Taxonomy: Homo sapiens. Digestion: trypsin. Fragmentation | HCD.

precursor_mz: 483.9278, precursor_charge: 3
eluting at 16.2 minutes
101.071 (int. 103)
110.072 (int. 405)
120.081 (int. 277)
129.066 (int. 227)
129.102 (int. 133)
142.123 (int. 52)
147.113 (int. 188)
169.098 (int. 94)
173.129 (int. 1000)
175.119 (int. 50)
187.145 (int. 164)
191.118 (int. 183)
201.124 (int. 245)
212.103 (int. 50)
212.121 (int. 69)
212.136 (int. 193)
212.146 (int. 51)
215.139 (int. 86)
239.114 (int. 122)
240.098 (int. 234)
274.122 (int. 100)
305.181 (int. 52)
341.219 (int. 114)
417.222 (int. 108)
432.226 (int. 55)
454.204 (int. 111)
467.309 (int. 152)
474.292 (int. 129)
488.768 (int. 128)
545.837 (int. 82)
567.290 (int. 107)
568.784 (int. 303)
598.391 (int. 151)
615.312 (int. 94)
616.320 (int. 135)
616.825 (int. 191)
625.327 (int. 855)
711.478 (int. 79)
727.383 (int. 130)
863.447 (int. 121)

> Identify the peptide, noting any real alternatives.
SLLC(cam)IHQGVHTGK
Confidence: 0.99

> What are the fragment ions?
{"Imm-Q": 101.071, "Imm-H": 110.072, "y1-H2O": 129.102, "y1": 147.113, "a2": 173.129, "b2": 201.124, "int. HT": 239.114, "int. LC(cam)": 274.122, "y3": 305.181, "y11+++": 417.222, "y8++": 432.226, "y9++": 488.768, "y10++": 568.784, "b11-NH3++": 615.312, "y11-H2O++": 616.320, "y11-H2O++ 13C": 616.825, "y11++": 625.327, "y8": 863.447}